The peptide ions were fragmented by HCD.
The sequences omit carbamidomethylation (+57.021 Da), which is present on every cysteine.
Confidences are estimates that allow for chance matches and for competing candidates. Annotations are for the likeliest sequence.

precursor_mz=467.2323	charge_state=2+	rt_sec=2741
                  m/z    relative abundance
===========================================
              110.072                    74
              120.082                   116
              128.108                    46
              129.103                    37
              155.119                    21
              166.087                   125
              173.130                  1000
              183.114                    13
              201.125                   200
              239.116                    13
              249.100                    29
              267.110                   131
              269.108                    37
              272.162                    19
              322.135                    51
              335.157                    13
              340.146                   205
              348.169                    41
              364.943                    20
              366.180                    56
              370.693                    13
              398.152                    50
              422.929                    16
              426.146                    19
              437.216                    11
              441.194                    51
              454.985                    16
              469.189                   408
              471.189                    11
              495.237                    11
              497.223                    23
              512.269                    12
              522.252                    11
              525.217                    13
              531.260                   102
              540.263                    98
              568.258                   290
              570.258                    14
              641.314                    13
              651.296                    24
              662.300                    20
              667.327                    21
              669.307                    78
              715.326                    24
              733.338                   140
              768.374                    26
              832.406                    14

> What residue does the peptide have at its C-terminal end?
It is phenylalanine (F).

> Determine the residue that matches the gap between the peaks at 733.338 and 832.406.
It works out to 99.068, which fits valine (V) (residue mass 99.068).

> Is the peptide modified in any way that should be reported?
Nope.

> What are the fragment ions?
166.09 y1; 531.26 y4; 662.30 y5; 733.34 y6; 832.41 y7; 201.13 b2; 272.16 b3; 540.26 b5; 669.31 b6; 335.16 b6^2+; 768.37 b7; 715.33 y6-H2O; 183.11 b2-H2O; 522.25 b5-H2O; 651.30 b6-H2O; 173.13 a2; 512.27 a5; 641.31 a6; 239.12 int(HE-CO); 249.10 int(HE-H2O); 267.11 int(HE); 269.11 int(MH); 340.15 int(AMH); 348.17 int(HEV-H2O); 366.18 int(HEV); 398.15 int(MHE); 469.19 int(AMHE); 497.22 int(MHEV); 110.07 Imm-H; 120.08 Imm-F

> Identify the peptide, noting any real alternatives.
TVAMHEVF
How sure: confident, 99%

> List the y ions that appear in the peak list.
y1, y4, y5, y6 and y7.

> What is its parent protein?
Sorting nexin-6 (SNX6, Q9UNH7), residues 140 to 147 (other genes whose proteins hold it: 1).